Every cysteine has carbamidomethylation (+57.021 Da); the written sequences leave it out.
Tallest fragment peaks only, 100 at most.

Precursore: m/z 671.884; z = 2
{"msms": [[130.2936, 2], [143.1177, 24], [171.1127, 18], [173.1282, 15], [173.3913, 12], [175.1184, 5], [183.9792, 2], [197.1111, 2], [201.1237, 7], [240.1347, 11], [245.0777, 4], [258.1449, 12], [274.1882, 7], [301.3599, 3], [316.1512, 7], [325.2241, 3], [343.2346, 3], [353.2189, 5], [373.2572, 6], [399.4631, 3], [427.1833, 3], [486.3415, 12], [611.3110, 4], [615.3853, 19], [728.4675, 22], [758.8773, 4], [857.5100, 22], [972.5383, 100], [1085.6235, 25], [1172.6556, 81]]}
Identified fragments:
- 175.1184: y1 +R
- 274.1882: y2 +V
- 373.2572: y3 +V
- 486.3415: y4 +L
- 615.3853: y5 +E
- 728.4675: y6 +L
- 857.5100: y7 +E
- 972.5383: y8 +D
- 1085.6235: y9 +I
- 1172.6556: y10 +S
- 171.1127: b2 +AV
- 258.1449: b3 +S
- 240.1347: b3-H2O
- 353.2189: b4-H2O
- 143.1177: a2
- 173.1282: int(SI-CO)
- 201.1237: int(SI)
- 245.0777: int(DE)
- 316.1512: int(SID)
Candidates, best first: {"AVSIDELELVVR": "99%"}
Mods: none | Intensity explained: 90% | Backbone bonds with an ion: 10 of 11 | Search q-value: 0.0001 | From protein: 8-oxoguanine deaminase (FEAC_12620, A0A0D8FUH7) | Species: Ferrimicrobium acidiphilum | Measured neutral mass: 1341.753 Da | Order not shown by the fragments: A1-V2

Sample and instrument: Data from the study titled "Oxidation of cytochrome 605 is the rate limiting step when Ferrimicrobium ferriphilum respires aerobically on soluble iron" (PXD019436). The specimen is from Ferrimicrobium acidiphilum DSM 19497. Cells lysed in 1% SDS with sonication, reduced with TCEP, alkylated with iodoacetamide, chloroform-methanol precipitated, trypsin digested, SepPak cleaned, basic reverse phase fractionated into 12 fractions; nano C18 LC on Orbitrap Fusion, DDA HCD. The sample: run type: fraction series; strain: DSM 19497; material: cells; fraction: basic reverse phase fraction 09. The protease used was trypsin. The measurements used Orbitrap Fusion as the mass spectrometer and HCD for fragmentation.